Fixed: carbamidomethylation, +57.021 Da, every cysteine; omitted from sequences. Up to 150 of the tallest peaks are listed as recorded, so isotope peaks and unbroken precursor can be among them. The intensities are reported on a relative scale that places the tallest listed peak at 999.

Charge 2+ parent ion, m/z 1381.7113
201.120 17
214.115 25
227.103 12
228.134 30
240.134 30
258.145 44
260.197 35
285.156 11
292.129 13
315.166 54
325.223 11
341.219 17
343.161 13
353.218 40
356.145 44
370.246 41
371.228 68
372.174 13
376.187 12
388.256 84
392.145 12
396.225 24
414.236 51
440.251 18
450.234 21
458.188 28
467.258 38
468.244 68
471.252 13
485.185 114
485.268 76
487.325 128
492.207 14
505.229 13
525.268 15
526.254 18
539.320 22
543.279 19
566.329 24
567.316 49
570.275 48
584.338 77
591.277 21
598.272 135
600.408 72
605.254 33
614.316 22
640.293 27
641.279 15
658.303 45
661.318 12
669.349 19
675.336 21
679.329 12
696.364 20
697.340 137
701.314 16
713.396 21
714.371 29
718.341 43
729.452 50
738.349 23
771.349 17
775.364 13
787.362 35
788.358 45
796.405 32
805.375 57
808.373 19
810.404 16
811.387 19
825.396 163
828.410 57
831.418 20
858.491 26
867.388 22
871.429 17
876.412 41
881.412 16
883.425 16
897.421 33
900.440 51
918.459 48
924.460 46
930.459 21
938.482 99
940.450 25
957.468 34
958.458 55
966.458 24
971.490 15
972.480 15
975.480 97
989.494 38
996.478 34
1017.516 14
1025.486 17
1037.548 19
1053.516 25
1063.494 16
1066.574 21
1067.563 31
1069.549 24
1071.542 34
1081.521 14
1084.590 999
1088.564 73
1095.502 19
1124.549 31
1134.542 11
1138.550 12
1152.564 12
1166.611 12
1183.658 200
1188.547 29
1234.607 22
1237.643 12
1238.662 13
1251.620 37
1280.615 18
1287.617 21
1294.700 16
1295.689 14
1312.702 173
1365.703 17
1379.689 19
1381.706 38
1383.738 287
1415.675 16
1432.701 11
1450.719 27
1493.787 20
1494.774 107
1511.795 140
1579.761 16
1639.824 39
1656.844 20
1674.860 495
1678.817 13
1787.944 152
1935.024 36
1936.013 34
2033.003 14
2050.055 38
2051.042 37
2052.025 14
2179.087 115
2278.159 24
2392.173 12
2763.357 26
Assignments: y2 +IK at 260.197, y3 +Q at 388.256, y4 +V at 487.325, y5 +I at 600.408, y6 +E at 729.452, y7 +E at 858.491, y9 +PE at 1084.590, y10 +V at 1183.658, y11 +E at 1312.702, y12 +A at 1383.738, y13 +Q at 1511.795, y14 +Y at 1674.860, y15 +I at 1787.944, y16 +F at 1935.024, y17 +D at 2050.055, y18 +E at 2179.087, y19 +V at 2278.159, b3 +AVS at 258.145, b4 +L at 371.228, b5 +N at 485.268, b6 +V at 584.338, b8 +ED at 828.410, b9 +F at 975.480, b10 +I at 1088.564, b11 +Y at 1251.620, b12 +Q at 1379.689, b13 +A at 1450.719, b14 +E at 1579.761, y3-H2O at 370.246, y9-H2O at 1066.574, y9-NH3 at 1067.563, y11-H2O at 1294.700, y13-H2O at 1493.787, y13-NH3 at 1494.774, y14-H2O at 1656.844, y17-NH3 at 2033.003, b3-H2O at 240.134, b4-H2O at 353.218, b5-H2O at 467.258, b5-NH3 at 468.244, b6-H2O at 566.329, b6-NH3 at 567.316, b7-NH3 at 696.364, b8-H2O at 810.404, b8-NH3 at 811.387, b9-H2O at 957.468, b9-NH3 at 958.458, b10-NH3 at 1071.542, b11-NH3 at 1234.607, b13-H2O at 1432.701, prec++ at 1381.706, internal-PE at 227.103, internal-LN at 228.134, internal-YQ at 292.129, internal-SLN at 315.166, internal-IVQ at 341.219, internal-NVE at 343.161, internal-PEE at 356.145, internal-EEI at 372.174, internal-DFI at 376.187, internal-EDF at 392.145, internal-VSLN at 414.236, internal-NVED at 458.188, internal-PEEE at 485.185, internal-YQAE at 492.207, internal-EDFI at 505.229, internal-PEEEI at 598.272, internal-PEEEIV at 697.340, y16 13C at 1936.013, y17 13C at 2051.042
Candidates, best first:
* AVSLNVEDFIYQAEVPEEEIVQIK (confident, 99%)
PTMs: none; Molecular formula: C125H196N28O42; Precursor error: +0.7 ppm; Matched intensity: 72%; Backbone bonds with an ion: 19 of 23; Protein: Transcription termination/antitermination protein NusG (nusG, A0ABY3Z3M6); Residues: 133-156; Organism: Streptomyces rimosus; Order not shown by the fragments: A1-S3, P16-E17, I23-K24

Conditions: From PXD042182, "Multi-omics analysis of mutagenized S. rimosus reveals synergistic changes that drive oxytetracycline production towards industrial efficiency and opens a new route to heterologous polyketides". Source organism: Streptomyces rimosus subsp. rimosus. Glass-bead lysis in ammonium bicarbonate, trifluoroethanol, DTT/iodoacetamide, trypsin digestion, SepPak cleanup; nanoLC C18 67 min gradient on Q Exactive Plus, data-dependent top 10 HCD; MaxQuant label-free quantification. Sample details: material: cells. Digestion was done with trypsin. Fragments with a clear isotope pattern were recalculated as singly charged ions.